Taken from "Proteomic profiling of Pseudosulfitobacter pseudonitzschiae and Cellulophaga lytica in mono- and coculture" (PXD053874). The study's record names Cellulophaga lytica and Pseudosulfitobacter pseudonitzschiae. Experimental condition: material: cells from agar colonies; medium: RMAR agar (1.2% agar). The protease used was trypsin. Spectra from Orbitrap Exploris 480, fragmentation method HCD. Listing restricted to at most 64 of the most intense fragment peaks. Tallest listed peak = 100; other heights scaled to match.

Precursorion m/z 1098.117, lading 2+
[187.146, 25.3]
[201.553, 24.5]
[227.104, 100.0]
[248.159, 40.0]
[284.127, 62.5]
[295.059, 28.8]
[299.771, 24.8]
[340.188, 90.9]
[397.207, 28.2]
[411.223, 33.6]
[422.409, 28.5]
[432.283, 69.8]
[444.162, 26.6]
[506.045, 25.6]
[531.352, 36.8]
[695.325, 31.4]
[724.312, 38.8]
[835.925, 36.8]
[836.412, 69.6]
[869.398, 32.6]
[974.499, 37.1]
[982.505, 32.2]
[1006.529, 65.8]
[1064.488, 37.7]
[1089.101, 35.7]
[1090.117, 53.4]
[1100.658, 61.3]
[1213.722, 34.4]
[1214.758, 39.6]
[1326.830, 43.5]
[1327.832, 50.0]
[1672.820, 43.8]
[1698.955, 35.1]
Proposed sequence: APDLTNEQLLDIIDIVAITK (prob. 90%)
Mods: none; Calculated monoisotopic mass: 2194.2097 Da; Backbone bonds with an ion: 8 of 19; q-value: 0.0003; Species: Cellulophaga lytica
Peaks accounted for:
248.159 y2
284.127 b3
397.207 b4
432.283 y4
531.352 y5
724.312 b7-NH3
869.398 b8
1089.101 p-H2O++
1100.658 y10
1213.722 y11
1326.830 y12
1327.832 y12 isotope